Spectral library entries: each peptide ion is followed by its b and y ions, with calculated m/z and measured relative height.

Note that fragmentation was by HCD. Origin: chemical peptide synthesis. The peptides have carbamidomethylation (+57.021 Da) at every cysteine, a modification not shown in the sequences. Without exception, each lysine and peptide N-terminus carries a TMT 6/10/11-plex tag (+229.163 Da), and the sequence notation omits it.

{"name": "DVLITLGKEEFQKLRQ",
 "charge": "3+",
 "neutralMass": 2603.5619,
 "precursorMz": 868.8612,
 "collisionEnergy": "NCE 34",
 "msms": [[303.178, 10, "y2"], [345.197, 100, "b1"], [416.262, 37, "y3"], [444.266, 63, "b2"], [524.827, 13, "y6++"], [557.350, 70, "b3"], [589.348, 7, "y7++"], [649.926, 10, "b8++"], [670.434, 37, "b4"], [714.447, 10, "b9++"], [771.481, 17, "b5"], [773.519, 7, "y4"], [778.969, 13, "b10++"], [832.498, 3, "y9++"], [852.503, 10, "b11++"], [861.009, 20, "y10++"], [884.565, 7, "b6"], [901.578, 7, "y5"], [917.551, 10, "y11++"], [941.587, 3, "b7"], [968.075, 23, "y12++"], [1024.617, 17, "y13++"], [1048.646, 10, "y6"], [1081.159, 13, "y14++"], [1130.693, 23, "y15++"], [1151.703, 7, "b14++"], [1177.689, 10, "y7"], [1306.732, 7, "y8"], [1721.011, 3, "y10"]]}

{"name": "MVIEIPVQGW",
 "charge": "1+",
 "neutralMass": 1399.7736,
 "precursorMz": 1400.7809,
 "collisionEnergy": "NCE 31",
 "msms": [[205.097, 1, "y1"], [361.211, 8, "b1"], [390.177, 2, "y3"], [460.279, 17, "b2"], [573.363, 16, "b3"], [586.298, 8, "y5"], [699.382, 2, "y6"], [702.406, 100, "b4"], [815.490, 58, "b5"], [912.543, 3, "b6"], [1011.611, 6, "b7"], [1139.670, 3, "b8"], [1196.691, 1, "b9"]]}

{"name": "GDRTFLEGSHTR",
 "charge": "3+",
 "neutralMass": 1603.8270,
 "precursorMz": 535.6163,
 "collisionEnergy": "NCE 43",
 "msms": [[175.119, 100, "y1"], [207.116, 4, "y3++"], [276.167, 21, "y2"], [279.143, 2, "y5++"], [279.664, 24, "b3++"], [287.192, 2, "b1"], [330.187, 4, "b4++"], [400.206, 3, "y7++"], [402.219, 36, "b2"], [403.722, 7, "b5++"], [413.226, 12, "y3"], [460.264, 6, "b6++"], [500.258, 10, "y4"], [524.265, 4, "y9++"], [524.785, 19, "b7++"], [553.296, 23, "b8++"], [557.279, 67, "y5"], [596.812, 39, "b9++"], [602.315, 19, "y10++"], [665.341, 9, "b10++"], [686.322, 52, "y6"], [715.865, 12, "b11++"], [799.406, 23, "y7"], [946.474, 11, "y8"], [1047.522, 9, "y9"], [1048.562, 5, "b7"], [1105.584, 3, "b8"], [1192.616, 4, "b9"]]}

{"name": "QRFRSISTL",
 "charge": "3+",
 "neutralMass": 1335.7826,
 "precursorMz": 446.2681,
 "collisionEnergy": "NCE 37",
 "msms": [[120.081, 6, "F immonium"], [132.102, 100, "y1"], [233.150, 41, "y2"], [257.669, 24, "b2++"], [320.182, 3, "y3"], [358.229, 11, "b1"], [452.769, 29, "b5++"], [490.288, 3, "y8++"], [509.311, 17, "b6++"], [514.330, 4, "b2"], [552.827, 21, "b7++"], [603.351, 6, "b8++"], [661.398, 3, "b3"], [823.467, 7, "y7"]]}